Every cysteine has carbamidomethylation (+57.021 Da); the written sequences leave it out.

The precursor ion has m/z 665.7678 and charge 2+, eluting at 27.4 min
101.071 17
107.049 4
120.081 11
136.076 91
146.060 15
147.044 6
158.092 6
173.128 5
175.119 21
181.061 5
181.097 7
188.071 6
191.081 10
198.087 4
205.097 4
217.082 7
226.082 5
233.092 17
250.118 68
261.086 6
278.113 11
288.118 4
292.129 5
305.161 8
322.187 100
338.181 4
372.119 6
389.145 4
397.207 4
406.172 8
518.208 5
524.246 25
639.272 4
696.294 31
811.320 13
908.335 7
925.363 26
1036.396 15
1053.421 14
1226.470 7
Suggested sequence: NYQNDGDSDFR
Certainty: 0.99
Chemical formula: C54H75N17O23
Calculated mass: 1329.5222 Da
Precursor error: -0.8 ppm
Share of listed intensity explained: 81%
Cleavages seen: 8 of 10
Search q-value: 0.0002
Identified fragments:
101.071 17 imm(Q)
107.049 4 none
120.081 11 imm(F)
136.076 91 imm(Y)
146.060 15 none
147.044 6 none
158.092 6 y1-NH3
173.128 5 none
175.119 21 y1
181.061 5 none
181.097 7 none
188.071 6 none
191.081 10 none
198.087 4 none
205.097 4 none
217.082 7 none
226.082 5 none
233.092 17 none
250.118 68 a2
261.086 6 b2-NH3
278.113 11 b2
288.118 4 none
292.129 5 internal-YQ
305.161 8 y2-NH3
322.187 100 y2
338.181 4 none
372.119 6 none
389.145 4 b3-NH3
397.207 4 none
406.172 8 b3
518.208 5 y9-H2O^2+
524.246 25 y4
639.272 4 y5
696.294 31 y6
811.320 13 y7
908.335 7 y8-NH3
925.363 26 y8
1036.396 15 y9-NH3
1053.421 14 y9
1226.470 7 none

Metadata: organism=Synechococcus elongatus PCC 7942 = FACHB-805. Conditions of this sample: strain: PCC 7942; material: isolated thylakoid membranes; genotype: wild type; medium: BG11; treatment: growth light (40 µmol photons m-2 s-1); time: 14 days. Digestion protease: trypsin. Mass spectrometer used: Q Exactive.